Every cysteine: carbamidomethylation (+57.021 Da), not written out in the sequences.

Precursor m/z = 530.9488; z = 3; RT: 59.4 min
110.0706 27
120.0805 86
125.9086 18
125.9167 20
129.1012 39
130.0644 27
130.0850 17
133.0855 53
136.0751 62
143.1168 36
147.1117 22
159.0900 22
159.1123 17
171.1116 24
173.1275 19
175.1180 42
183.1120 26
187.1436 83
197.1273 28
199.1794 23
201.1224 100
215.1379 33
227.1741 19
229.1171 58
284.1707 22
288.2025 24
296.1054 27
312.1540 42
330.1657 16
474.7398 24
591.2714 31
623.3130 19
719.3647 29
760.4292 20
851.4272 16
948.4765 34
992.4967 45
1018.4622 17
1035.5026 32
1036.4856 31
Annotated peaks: 147.11 y1 | 284.17 y2 | 591.27 y4 | 948.48 y7 | 474.74 y7++ | 1035.50 y8 | 229.12 b2 | 129.10 y1-H2O | 130.09 y1-NH3 | 1018.46 y8-NH3 | 201.12 a2 | 312.15 int. DIT-H2O | 330.17 int. DIT | 110.07 immonium H | 120.08 immonium F
Proposed peptide: IDITLSSVK(carb)CFHK, probability 0.40
Observed mass: 1589.825 Da

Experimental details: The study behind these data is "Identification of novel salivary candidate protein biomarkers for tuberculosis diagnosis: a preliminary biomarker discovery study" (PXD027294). Material from Homo sapiens was analysed. Conditions of this sample: material: saliva. Proteolytic enzyme: trypsin. Mass spectrometer Q Exactive, fragmentation HCD.